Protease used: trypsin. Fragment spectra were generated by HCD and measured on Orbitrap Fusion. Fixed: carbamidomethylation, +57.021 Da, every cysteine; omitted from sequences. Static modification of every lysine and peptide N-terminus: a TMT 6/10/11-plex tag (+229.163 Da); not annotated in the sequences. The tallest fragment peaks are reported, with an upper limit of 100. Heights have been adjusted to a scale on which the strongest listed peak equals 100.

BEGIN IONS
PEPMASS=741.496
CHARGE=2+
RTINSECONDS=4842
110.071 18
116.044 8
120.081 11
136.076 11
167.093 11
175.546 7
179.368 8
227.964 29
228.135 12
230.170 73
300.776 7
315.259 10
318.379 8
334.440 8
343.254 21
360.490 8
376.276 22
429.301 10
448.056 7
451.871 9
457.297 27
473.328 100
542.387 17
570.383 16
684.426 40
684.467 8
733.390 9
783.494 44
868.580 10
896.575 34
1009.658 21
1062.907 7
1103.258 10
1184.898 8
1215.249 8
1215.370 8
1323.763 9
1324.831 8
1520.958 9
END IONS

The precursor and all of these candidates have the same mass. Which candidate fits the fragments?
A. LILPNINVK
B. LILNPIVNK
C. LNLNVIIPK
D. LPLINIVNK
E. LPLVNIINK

Candidate C. Matches (b and y ions) = 2 for A, 2 for B, 9 for C, 2 for D and 2 for E.

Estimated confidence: confident
Explained peaks:
473.328 → y2
230.170 → cleaved tag
783.494 → b5
684.426 → b4
896.575 → b6
457.297 → b2
376.276 → y1
343.254 → b1
1009.658 → b7
542.387 → a3
570.383 → b3
228.135 → NL internal
315.259 → a1
868.580 → a6
429.301 → a2